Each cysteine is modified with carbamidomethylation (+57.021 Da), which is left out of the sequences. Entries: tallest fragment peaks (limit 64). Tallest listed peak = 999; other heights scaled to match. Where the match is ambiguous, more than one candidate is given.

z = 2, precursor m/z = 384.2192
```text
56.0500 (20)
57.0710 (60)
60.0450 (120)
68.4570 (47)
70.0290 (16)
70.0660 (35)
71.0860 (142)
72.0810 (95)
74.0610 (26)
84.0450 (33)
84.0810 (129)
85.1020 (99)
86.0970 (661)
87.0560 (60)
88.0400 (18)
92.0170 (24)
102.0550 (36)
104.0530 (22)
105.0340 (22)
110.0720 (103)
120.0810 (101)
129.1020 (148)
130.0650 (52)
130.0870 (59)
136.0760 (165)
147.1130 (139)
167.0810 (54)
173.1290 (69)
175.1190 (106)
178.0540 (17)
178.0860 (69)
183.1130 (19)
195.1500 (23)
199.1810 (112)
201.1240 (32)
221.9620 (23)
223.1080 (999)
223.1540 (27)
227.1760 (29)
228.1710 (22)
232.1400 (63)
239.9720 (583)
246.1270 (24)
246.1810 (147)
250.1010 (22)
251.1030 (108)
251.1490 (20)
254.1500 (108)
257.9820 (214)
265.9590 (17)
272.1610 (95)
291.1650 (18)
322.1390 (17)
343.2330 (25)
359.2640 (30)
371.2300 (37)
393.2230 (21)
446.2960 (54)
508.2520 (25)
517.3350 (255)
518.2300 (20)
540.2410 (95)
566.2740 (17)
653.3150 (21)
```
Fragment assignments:
147.1130 y1 +K
246.1810 y2 +V
359.2640 y3 +I
446.2960 y4 +S
517.3350 y5 +A
251.1030 b2 +SY
322.1390 b3 +A
129.1020 y1-H2O
130.0870 y1-NH3
228.1710 y2-H2O
60.0450 a1
223.1080 a2
173.1290 int SI-CO
183.1130 int SI-H2O
201.1240 int SI
254.1500 int ASI-H2O
272.1610 int ASI
371.2300 int ASIV
72.0810 imm V
84.0810 imm K-NH3
86.0970 imm L/I
136.0760 imm Y
Potential peptides:
  SYASIVK | high, 95%
Modified residues: none; Formula: C35H58N8O11; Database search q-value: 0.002; Order not fixed by the main ion series: S1-Y2

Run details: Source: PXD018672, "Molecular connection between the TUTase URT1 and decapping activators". Species: Arabidopsis thaliana. Proteolysis: trypsin.